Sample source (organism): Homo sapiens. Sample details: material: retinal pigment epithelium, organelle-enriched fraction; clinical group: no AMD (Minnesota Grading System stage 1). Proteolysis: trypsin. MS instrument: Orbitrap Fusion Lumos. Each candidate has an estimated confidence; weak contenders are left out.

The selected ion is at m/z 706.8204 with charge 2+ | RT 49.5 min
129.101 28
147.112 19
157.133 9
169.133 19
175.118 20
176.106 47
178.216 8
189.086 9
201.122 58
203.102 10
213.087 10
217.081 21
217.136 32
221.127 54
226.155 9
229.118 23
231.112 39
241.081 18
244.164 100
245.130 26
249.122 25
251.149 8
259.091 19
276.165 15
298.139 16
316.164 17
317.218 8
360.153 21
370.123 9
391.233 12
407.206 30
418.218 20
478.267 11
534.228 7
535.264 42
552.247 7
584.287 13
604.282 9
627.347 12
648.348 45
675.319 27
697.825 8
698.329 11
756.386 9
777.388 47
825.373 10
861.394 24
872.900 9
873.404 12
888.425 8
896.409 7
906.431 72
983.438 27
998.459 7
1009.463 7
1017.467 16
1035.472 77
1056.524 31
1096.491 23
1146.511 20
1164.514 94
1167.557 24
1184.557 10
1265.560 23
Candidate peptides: {"FTEEEELQMTR": "99%"}
Error: -1.9 ppm | Explained intensity: 46% | Bonds covered: 10 of 10 | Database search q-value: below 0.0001 | Source protein: Proline dehydrogenase 1, mitochondrial (PRODH, O43272) | Residues: 348-358 | Observed mass: 1411.626 Da | Order not shown by the fragments: none
Fragment ions:
- 175.118: y1
- 276.165: y2
- 407.206: y3
- 535.264: y4
- 648.348: y5
- 777.388: y6
- 906.431: y7
- 1035.472: y8
- 1164.514: y9
- 1265.560: y10
- 249.122: b2
- 316.164: y5-NH3++
- 888.425: y7-H2O
- 1017.467: y8-H2O
- 1146.511: y9-H2O
- 231.112: b2-H2O
- 360.153: b3-H2O
- 221.127: a2
- 241.081: internal EE-H2O
- 259.091: internal EE
Probable second peptide in the scan: IMAISAGDAYASNK/2 at m/z 706.35, with y1 147.112, b2 245.130, y8 825.373, y9 896.409, y10 983.438, y12 1167.557